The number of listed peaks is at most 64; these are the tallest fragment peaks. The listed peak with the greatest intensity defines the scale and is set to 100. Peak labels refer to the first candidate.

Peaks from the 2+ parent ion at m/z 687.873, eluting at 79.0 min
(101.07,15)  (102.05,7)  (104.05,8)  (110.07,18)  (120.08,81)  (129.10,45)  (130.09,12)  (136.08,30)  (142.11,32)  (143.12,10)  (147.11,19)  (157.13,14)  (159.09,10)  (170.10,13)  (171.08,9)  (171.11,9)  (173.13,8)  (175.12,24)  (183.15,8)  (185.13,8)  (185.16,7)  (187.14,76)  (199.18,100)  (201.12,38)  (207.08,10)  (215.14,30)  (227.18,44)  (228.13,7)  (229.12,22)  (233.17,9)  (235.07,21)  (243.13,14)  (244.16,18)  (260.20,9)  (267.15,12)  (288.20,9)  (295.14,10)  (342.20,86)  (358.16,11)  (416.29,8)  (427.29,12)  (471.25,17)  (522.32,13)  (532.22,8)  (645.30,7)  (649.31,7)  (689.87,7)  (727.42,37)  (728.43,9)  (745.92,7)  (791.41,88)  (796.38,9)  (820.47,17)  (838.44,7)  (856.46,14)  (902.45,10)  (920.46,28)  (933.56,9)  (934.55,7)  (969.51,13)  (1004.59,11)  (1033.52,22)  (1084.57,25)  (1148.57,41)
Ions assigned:
147.11 → y1
260.20 → y2
416.29 → y4
791.41 → y7
920.46 → y8
1148.57 → y10
227.18 → b2
342.20 → b3
129.10 → y1-H2O
130.09 → y1-NH3
727.42 → y7-CH4SO
856.46 → y8-CH4SO
902.45 → y8-H2O
1084.57 → y10-CH4SO
199.18 → a2
358.16 → int(DIE)
471.25 → int(LDIE)
645.30 → int(PMM[Oxidation]GVL)
102.05 → imm(E)
104.05 → imm(M)
Putative peptide: LLDIEPMM[Oxidation]GVLK (prob. 0.55); or LLDIEPM[Oxidation]MGVLK (prob. 0.45)
The fragments leave the site open.
Organism: Nasonia vitripennis; Measured neutral mass: 1373.731 Da

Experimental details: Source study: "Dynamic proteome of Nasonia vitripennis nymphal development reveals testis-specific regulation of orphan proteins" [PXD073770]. This one is from Nasonia vitripennis. Proteolysis: trypsin. Acquisition instrument: Q Exactive HF.